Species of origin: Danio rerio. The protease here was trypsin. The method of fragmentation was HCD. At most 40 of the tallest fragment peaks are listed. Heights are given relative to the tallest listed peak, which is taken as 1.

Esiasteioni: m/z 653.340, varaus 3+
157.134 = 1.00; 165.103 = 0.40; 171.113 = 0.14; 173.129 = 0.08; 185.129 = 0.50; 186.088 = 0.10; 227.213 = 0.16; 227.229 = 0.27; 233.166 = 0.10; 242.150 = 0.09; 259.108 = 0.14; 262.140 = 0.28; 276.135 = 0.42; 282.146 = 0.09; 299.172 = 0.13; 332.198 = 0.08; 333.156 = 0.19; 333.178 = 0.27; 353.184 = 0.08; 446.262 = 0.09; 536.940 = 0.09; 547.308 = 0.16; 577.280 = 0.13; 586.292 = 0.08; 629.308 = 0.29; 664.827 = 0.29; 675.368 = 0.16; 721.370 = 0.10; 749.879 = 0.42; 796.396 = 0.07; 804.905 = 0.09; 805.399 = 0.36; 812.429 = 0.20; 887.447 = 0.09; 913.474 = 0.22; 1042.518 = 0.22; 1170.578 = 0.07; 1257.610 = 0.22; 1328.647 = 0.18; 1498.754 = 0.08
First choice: ALFQGLASQETHQTLADK
Chance of being right: 99%
Chemical formula: C85H136N24O29
Calculated monoisotopic mass: 1956.9905 Da
Explained intensity: 81%
Cleavages seen: 15 of 17
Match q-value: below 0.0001
Organism: Danio rerio
Identified fragments: 157.134 a2, 171.113 internal GL, 185.129 b2, 186.088 internal QG, 242.150 internal GLA, 262.140 y2, 276.135 internal FQ, 299.172 internal QGL, 332.198 b3, 333.156 internal FQG, 333.178 y3, 446.262 y4, 547.308 y5, 577.280 y10-NH3++, 629.308 y11++, 664.827 y12++, 675.368 y6, 721.370 y13++, 749.879 y14++, 804.905 b15-NH3++, 805.399 y15-NH3++, 812.429 y7, 887.447 y16++, 913.474 y8, 1042.518 y9, 1170.578 y10, 1257.610 y11, 1328.647 y12, 1498.754 y14